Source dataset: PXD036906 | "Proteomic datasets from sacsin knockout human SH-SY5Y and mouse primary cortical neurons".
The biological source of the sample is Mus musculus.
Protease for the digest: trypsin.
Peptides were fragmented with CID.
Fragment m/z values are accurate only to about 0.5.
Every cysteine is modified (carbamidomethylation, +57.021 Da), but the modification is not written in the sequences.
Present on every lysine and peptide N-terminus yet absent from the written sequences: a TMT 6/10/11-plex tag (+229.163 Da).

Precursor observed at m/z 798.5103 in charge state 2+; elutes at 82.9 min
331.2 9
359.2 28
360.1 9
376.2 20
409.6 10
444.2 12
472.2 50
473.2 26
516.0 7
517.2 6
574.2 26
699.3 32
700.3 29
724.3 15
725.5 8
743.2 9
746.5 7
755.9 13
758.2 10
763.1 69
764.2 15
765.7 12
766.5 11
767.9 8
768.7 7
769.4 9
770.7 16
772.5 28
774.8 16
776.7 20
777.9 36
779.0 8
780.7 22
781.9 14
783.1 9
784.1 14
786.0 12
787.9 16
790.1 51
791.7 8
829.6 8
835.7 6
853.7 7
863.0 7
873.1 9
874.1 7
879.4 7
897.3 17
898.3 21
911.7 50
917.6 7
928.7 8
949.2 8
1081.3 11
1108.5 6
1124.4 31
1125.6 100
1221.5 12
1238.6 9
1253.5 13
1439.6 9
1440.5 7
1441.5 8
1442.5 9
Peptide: EIPNLTPLIK (0.85)
Chemical formula: C69[13C]8H132N14[15N]2O19
Calculated mass: 1595.0064 Da
From protein: Leucine-rich repeat-containing protein 4C (Lrrc4c, Q8C031)
Taxon: Mus musculus
Fragment assignments:
* 331.2 = a1
* 359.2 = b1
* 360.1 = b1 isotope
* 376.2 = y1
* 444.2 = a2
* 472.2 = b2
* 699.3 = y4
* 879.4 = b6-H2O
* 897.3 = b6
* 1124.4 = y8